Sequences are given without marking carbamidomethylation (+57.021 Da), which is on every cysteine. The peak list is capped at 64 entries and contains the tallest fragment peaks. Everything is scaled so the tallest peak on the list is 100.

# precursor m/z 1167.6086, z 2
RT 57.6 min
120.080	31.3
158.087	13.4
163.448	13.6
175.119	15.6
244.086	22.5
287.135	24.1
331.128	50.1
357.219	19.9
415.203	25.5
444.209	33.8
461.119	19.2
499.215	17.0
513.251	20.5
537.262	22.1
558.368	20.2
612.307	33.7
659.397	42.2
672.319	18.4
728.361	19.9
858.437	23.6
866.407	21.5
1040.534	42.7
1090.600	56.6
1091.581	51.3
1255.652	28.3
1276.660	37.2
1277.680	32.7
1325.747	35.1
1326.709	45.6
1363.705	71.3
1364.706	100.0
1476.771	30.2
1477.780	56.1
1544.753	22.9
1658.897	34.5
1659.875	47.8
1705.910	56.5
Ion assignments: 331.13 is b3+ | 357.22 is y3-NH3+ | 444.21 is b4+ | 558.37 is y5+ | 612.31 is b6-H2O+ | 659.40 is y6+ | 858.44 is b8+ | 1040.53 is b10-H2O+ | 1090.60 is y10+ | 1276.66 is y11+ | 1363.71 is y12+ | 1364.71 is y12+ 13C | 1476.77 is y13+
Proposed sequence: SDQLSVDIISWGCTITALQVK [90%]
Molecular formula: C102H168N26O34S
Calculated mass: 2333.1937 Da
Precursor error: +3.8 ppm
Explained intensity: 45%
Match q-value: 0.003
Taxon: Mus musculus
Observed mass: 2333.203 Da
Order taken from the database: S1-Q3, S5-I8, G12-I15, A17-K21

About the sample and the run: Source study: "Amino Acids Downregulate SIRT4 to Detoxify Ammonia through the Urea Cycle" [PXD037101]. Organism(s): Mus musculus. Sample conditions: material: liver; extract: carbamyl-lysine peptide immunoenrichment. The protein sample was treated with trypsin for digestion. Mass spectrometer Orbitrap Fusion Lumos, fragmentation HCD.